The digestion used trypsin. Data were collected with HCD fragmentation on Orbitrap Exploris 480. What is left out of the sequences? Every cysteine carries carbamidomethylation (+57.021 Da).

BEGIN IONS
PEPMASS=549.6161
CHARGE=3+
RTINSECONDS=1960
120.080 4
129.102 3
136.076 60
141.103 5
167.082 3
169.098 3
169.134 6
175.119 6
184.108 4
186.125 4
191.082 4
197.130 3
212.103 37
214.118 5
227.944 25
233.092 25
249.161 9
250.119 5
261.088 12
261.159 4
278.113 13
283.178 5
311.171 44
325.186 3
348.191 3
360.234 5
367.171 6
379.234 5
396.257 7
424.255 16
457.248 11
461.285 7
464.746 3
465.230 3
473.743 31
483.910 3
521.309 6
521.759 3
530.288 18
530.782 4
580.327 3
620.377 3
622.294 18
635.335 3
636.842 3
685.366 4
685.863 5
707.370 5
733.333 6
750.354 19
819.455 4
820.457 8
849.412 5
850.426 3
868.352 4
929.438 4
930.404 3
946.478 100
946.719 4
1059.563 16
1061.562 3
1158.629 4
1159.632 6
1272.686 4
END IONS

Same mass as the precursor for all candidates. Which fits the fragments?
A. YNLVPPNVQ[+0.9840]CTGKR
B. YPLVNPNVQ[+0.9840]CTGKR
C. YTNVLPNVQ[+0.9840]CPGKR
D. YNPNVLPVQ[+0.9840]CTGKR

Option D.

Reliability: highly likely, 85%
Peak annotations: 175.119: y1 +R, 360.234: y3 +GK, 461.285: y4 +T, 750.354: y6 +Q[+0.9840]C, 849.412: y7 +V, 946.478: y8 +P, 473.743: y8(2+), 1059.563: y9 +L, 530.288: y9(2+), 1158.629: y10 +V, 1272.686: y11 +N, 636.842: y11(2+), 685.366: y12(2+) +P, 457.248: y12(3+), 278.113: b2 +YN, 733.333: y6-NH3, 367.171: y6-NH3(2+), 929.438: y8-NH3, 465.230: y8-NH3(2+), 261.088: b2-NH3, 250.119: a2, 169.134: int. PV-CO, 184.108: int. NP-CO, 186.125: int. GK, 197.130: int. PV, 212.103: int. NP, 214.118: int. NV, 311.171: int. PNV, 424.255: int. PNVL, 521.309: int. PNVLP, 620.377: int. PNVLPV, 136.076: immonium Y, 685.863: y12(2+) M+1